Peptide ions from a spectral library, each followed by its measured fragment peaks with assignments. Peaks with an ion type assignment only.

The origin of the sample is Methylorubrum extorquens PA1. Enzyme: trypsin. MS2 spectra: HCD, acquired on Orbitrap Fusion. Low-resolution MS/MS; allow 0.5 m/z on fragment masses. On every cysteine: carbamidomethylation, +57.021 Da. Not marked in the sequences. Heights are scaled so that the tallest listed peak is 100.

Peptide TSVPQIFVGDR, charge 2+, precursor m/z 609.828
peak_mz:161.19 rel_int:3 ion:a2
peak_mz:171.12 rel_int:3 ion:b2-H2O
peak_mz:175.13 rel_int:5 ion:y1
peak_mz:189.10 rel_int:7 ion:b2
peak_mz:270.12 rel_int:20 ion:b3-H2O
peak_mz:347.06 rel_int:3 ion:y3
peak_mz:446.27 rel_int:8 ion:y4
peak_mz:466.31 rel_int:100 ion:y8 2+
peak_mz:515.90 rel_int:8 ion:y9 2+
peak_mz:593.43 rel_int:17 ion:y5
peak_mz:594.38 rel_int:6 ion:y5 isotope
peak_mz:706.37 rel_int:24 ion:y6
peak_mz:707.30 rel_int:8 ion:y6 isotope
peak_mz:834.45 rel_int:7 ion:y7
peak_mz:835.54 rel_int:5 ion:y7 isotope
peak_mz:931.56 rel_int:45 ion:y8
peak_mz:932.52 rel_int:13 ion:y8 isotope
Conf.: almost certain, 99%